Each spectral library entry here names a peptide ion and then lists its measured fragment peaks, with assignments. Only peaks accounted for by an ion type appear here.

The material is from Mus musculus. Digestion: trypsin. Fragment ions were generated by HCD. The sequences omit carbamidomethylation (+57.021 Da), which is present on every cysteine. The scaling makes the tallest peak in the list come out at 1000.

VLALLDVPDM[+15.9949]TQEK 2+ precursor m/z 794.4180
864.377 [1000] (y7);
284.197 [852] (b3);
213.160 [663] (b2);
800.379 [550] (y7-CH4SO);
185.165 [421] (a2);
1078.474 [256] (y9);
298.212 [251] (internal-LAL);
1014.474 [242] (y9-CH4SO);
397.281 [222] (b4);
1191.555 [220] (y10);
899.447 [219] (y8-CH4SO);
1127.557 [111] (y10-CH4SO);
129.102 [107] (y1-H2O);
147.113 [106] (y1);
652.297 [89] (y5);
369.286 [84] (a4);
342.202 [72] (internal-LLD);
404.212 [56] (y3)
Match confidence: 0.99

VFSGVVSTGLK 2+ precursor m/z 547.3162
120.081 [1000] (immonium F);
847.488 [830] (y9);
219.149 [743] (a2);
604.366 [284] (y6);
505.298 [253] (y5);
760.456 [223] (y8);
247.144 [195] (b2);
994.556 [156] (y10);
418.266 [126] (y4);
317.218 [103] (y3);
244.129 [93] (internal-SGV);
703.435 [66] (y7);
129.102 [64] (y1-H2O);
147.113 [56] (y1);
343.198 [50] (internal-SGVV);
235.108 [50] (internal-FS);
829.477 [48] (y9-H2O);
207.113 [38] (internal-FS-CO);
363.202 [33] (a4);
130.086 [27] (y1-NH3);
274.118 [26] (internal-FSG-H2O);
976.544 [26] (y10-H2O);
226.119 [26] (internal-SGV-H2O);
391.197 [25] (b4);
260.196 [22] (y2);
334.176 [22] (b3);
586.354 [14] (y6-H2O);
246.108 [14] (internal-STG);
487.287 [14] (y5-H2O);
373.186 [11] (b4-H2O);
292.129 [11] (internal-FSG)
Match confidence: 0.99